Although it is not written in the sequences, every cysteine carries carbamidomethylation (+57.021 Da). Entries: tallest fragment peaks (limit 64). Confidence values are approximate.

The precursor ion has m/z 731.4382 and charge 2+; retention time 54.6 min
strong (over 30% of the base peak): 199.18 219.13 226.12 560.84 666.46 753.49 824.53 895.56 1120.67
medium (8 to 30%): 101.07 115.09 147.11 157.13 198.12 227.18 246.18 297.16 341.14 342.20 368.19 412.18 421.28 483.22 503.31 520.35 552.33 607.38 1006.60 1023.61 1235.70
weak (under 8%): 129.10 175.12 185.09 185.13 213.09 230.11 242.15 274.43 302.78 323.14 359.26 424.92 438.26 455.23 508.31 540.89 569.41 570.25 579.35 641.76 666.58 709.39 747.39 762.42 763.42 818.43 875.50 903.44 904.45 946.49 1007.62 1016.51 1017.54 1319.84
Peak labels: 147.11: y1+ | 246.18: y2+ | 359.26: y3+ | 569.41: y5+ | 666.46: y6+ | 753.49: y7+ | 824.53: y8+ | 895.56: y9+ | 1023.61: y10+ | 1120.67: y11+ | 560.84: y11++ | 1235.70: y12+ | 227.18: b2+ | 342.20: b3+ | 709.39: b7+ | 129.10: y1-H2O+ | 1006.60: y10-NH3+ | 503.31: y10-H2O++ | 552.33: y11-NH3++ | 199.18: a2+ | 185.09: int(SP) | 198.12: int(PQ-CO) | 213.09: int(DP) | 226.12: int(PQ) | 230.11: int(AAS) | 297.16: int(PQA) | 341.14: int(DPQ) | 368.19: int(PQAA) | 412.18: int(DPQA) | 421.28: int(PPLI) | 455.23: int(PQAAS) | 520.35: int(PPLIV) | 101.07: Imm-Q
Candidates:
#1 IIDPQAASPPLIVK (confidence 99%)
PTMs: none
Error: +1.1 ppm
Explained intensity: 78%
Bond coverage: 11 of 13
Source protein: Bent, isoform F (bt, D1YSG0)
Residues: 7639-7652
Species: Drosophila melanogaster
Neutral mass: 1460.862 Da
Residues whose order the peaks leave open: P10-L11

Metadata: The analysed material came from Drosophila melanogaster. The sample was digested using trypsin. Instrument and fragmentation method: Q Exactive HF, HCD.